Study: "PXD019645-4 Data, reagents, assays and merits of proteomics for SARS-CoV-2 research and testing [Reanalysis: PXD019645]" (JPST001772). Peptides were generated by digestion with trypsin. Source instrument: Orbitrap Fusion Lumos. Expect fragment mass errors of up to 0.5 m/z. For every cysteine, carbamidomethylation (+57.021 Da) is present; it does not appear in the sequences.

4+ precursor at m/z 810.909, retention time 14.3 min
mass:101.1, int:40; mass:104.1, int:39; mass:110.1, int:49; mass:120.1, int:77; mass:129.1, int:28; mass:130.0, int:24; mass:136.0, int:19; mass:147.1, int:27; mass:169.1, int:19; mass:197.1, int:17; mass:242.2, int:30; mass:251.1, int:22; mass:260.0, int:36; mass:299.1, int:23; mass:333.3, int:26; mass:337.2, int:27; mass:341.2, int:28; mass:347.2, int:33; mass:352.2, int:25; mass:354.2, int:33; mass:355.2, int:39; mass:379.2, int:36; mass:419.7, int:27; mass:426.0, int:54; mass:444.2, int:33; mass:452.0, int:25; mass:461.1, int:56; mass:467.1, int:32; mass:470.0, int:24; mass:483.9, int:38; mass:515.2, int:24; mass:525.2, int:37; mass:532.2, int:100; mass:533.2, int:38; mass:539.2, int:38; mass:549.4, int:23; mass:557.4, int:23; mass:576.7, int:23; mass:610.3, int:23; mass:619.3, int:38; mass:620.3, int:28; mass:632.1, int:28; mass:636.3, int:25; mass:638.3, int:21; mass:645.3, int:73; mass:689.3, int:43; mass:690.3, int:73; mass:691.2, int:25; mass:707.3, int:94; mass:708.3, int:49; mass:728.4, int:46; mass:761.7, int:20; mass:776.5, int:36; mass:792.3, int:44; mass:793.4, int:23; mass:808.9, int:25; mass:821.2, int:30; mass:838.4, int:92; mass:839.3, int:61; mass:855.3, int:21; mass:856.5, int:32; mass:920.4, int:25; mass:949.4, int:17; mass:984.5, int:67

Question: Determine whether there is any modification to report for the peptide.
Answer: Reportable modification: yes; oxidation on M22.

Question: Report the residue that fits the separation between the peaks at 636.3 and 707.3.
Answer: The gap amounts to 71.0; the matching residue is alanine (A) at residue mass 71.0.

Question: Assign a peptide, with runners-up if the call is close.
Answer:
- QLHEQAMQFGQLLTHLDTTQQM(+15.99)IANSLK 0.99

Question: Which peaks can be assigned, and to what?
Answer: a1 at 101.1, immonium M at 104.1, immonium H at 110.1, immonium F at 120.1, y1 at 147.1, b2 or y2-18 at 242.2, y2 at 260.0, y3 at 347.2, b6^2 at 354.2, b3 at 379.2, b7^2 at 419.7, y4 at 461.1, b8^2 at 483.9, y5-17 at 515.2, y5 at 532.2, y5+i at 533.2, b9^2 at 557.4, b5 at 636.3, y6 at 645.3, b6 at 707.3, b6+i at 708.3, y7 at 792.3, y7+i at 793.4, y14^2 at 808.9, b7 at 838.4, b7+i at 839.3, y8 at 920.4

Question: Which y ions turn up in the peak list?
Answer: y1, y2, y3, y4, y5, y6, y7, y8 and y14.